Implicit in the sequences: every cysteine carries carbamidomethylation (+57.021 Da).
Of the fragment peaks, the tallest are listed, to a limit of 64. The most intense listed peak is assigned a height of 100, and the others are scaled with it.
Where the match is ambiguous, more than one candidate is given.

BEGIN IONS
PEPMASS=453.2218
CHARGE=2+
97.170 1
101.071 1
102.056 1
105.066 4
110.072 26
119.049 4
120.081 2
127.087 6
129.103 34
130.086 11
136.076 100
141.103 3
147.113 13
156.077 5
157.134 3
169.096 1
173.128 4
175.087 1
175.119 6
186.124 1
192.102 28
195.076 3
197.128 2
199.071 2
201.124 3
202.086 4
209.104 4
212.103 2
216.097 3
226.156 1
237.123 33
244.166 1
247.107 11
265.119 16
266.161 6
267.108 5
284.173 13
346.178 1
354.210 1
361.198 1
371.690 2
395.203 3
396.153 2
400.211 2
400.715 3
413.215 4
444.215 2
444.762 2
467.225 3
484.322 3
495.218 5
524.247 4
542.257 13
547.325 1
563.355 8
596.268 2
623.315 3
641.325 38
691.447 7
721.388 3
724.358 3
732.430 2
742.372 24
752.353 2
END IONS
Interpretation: YTVEEHK (99%)
Modified residues: none; Chemical formula: C40H60N10O14; Monoisotopic mass: 904.4290 Da; Backbone bonds with an ion: 6 of 6; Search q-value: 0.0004; Species: Mus musculus; Observed mass: 904.429 Da; Residues the ladder does not order: none
Ions assigned:
  147.113 y(1)
  284.173 y(2)
  413.215 y(3)
  542.257 y(4)
  641.325 y(5)
  742.372 y(6)
  371.690 y(6)++
  265.119 b(2)
  129.103 y(1)-H2O
  130.086 y(1)-NH3
  266.161 y(2)-H2O
  395.203 y(3)-H2O
  524.247 y(4)-H2O
  623.315 y(5)-H2O
  724.358 y(6)-H2O
  247.107 b(2)-H2O
  346.178 b(3)-H2O
  237.123 a(2)
  444.215 precursor-H2O++
  173.128 TV-CO internal
  201.124 TV internal
  267.108 EH internal
  396.153 EEH internal
  495.218 VEEH internal
  102.056 imm. E
  110.072 imm. H
  136.076 imm. Y

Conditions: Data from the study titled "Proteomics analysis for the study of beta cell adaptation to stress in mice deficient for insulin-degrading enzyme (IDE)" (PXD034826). Organism of origin: Mus musculus. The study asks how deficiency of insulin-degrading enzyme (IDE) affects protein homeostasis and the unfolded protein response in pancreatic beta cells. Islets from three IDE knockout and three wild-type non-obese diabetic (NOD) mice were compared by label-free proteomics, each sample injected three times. Sample conditions: strain: NOD; material: pancreatic islets. Peptides were produced with trypsin as the protease. Recorded on timsTOF. The peak lists were processed by MaxQuant, which moves fragments of known charge to their 1+ m/z.